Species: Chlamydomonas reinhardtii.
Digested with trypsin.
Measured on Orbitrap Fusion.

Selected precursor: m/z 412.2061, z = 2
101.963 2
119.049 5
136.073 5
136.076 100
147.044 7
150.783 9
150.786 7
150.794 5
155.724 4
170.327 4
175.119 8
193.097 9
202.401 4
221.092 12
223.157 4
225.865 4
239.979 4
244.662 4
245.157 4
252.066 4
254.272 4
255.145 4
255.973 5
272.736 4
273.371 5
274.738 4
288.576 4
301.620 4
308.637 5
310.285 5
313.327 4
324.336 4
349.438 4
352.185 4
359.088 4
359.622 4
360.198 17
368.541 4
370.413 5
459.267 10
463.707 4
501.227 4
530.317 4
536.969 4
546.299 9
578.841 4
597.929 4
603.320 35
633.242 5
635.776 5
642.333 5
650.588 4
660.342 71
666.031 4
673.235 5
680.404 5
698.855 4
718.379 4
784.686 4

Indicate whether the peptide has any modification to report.
No modifications to list.

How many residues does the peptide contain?
The peptide is 8 residues long.

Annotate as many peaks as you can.
y1 +R	175.12
y3 +AN	360.20
y4 +V	459.27
y5 +S	546.30
y6 +G	603.32
y7 +G	660.34
b2 +YG	221.09
y7-H2O	642.33
a2	193.10
Y immonium	136.08

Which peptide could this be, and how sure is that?
YGGSVANR
Assignment confidence: 99%

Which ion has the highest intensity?
m/z 136.076 = Y immonium; the immonium ion of tyrosine.